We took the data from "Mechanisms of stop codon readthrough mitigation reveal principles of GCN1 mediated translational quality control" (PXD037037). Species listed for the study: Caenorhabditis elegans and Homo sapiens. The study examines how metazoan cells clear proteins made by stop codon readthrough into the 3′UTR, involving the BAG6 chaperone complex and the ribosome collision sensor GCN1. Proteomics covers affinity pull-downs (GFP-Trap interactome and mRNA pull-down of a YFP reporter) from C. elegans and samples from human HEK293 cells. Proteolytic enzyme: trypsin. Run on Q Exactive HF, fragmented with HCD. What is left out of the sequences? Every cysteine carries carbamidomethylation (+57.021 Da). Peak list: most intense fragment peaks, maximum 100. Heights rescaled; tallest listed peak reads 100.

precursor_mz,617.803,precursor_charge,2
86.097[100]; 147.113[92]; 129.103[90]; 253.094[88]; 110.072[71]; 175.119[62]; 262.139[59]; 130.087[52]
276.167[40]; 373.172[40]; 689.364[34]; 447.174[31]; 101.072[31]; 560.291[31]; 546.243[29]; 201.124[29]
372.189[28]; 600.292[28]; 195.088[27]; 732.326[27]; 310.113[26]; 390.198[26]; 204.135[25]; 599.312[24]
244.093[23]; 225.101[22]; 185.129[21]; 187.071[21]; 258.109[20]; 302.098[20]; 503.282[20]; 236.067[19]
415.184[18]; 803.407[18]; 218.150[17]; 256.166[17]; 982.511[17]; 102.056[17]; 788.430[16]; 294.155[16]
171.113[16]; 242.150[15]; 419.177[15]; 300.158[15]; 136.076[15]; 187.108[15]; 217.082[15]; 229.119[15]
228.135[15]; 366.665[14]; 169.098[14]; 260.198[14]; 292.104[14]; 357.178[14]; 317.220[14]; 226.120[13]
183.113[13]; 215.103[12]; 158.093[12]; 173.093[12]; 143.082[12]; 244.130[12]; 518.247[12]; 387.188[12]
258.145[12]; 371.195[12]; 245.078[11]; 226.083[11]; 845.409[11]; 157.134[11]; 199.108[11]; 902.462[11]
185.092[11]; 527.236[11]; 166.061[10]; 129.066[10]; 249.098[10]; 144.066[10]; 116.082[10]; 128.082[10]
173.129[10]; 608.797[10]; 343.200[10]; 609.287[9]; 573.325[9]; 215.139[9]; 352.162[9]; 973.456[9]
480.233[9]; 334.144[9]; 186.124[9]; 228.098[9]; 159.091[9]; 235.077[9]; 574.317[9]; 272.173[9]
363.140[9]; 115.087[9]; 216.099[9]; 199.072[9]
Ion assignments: y1 +K 147.113 | y2 +D 262.139 | y3 +Q 390.198 | y4 +I 503.282 | y5 +W 689.364 | y6 +V 788.430 | y8 +GH 982.511 | y9^2+ +H 560.291 | b2 +DH 253.094 | b3 +G 310.113 | b4 +H 447.174 | b5 +V 546.243 | b6 +W 732.326 | b6^2+ 366.665 | b7 +I 845.409 | b8 +Q 973.456 | y1-H2O 129.103 | y1-NH3 130.087 | y2-H2O 244.130 | y3-H2O 372.189 | y3-NH3 373.172 | b3-H2O 292.104 | a2 225.101 | a4 419.177 | a5 518.247 | p-H2O^2+ 608.797 | p-NH3^2+ 609.287 | int(HG) 195.088 | int(QD-CO) 216.099 | int(IQ) 242.150 | int(QD) 244.093 | int(GHV) 294.155 | int(IQD) 357.178 | int(GHVW) 480.233 | imm(L/I) 86.097 | imm(Q) 101.072 | imm(H) 110.072 | imm(W) 159.091
Interpretation: DHGHVWIQDK (prob. 0.99)
Intensity explained: 56% | Bonds covered: 9 of 9 | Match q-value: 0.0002 | Protein: Omega-3 fatty acid desaturase fat-1 (fat-1, Q9NEQ0) | Residues: 172-181 | Observed mass: 1233.591 Da | Order taken from the database: none